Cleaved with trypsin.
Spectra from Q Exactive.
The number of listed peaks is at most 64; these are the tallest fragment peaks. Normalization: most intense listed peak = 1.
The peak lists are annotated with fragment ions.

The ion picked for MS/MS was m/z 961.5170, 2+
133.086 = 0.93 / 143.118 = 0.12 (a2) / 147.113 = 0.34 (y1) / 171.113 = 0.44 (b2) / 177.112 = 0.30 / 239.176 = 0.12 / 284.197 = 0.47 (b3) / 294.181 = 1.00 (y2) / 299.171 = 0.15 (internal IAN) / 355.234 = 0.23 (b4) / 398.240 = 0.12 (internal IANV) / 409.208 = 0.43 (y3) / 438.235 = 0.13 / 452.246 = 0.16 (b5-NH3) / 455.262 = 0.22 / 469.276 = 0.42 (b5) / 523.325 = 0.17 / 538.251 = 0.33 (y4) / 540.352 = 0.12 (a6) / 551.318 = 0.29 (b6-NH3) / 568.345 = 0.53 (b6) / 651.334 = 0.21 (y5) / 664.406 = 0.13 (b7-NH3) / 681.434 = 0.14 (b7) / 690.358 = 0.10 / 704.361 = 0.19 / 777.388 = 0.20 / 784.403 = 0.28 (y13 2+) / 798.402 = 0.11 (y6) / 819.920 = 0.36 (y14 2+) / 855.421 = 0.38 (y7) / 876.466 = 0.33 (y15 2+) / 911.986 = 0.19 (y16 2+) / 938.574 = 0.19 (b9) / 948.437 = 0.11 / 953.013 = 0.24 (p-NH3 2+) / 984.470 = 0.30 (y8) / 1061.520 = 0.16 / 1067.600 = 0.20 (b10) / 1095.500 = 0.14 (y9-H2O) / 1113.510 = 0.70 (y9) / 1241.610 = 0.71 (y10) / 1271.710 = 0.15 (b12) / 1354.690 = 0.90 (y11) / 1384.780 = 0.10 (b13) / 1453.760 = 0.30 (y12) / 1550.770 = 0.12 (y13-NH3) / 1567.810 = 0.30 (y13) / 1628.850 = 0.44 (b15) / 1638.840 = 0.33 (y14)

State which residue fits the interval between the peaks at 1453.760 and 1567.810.
The interval measures 114.050 and matches asparagine (N), residue mass 114.043.

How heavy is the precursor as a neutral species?
1921.019 Da. Working: subtract the proton mass 1.00728 from the m/z, then multiply by 2.

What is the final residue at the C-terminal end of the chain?
That is lysine (K).

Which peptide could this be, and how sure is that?
VAIANVLKEEGFIEDFK [0.99]

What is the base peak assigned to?
That's y2 at m/z 294.181, in other words the last 2 residues (FK), charge 1+.

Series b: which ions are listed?
b2, b3, b4, b5, b6, b7, b9, b10, b12, b13 and b15.

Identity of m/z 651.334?
m/z 651.334 corresponds to y5, i.e. the last 5 residues (IEDFK), charge 1+.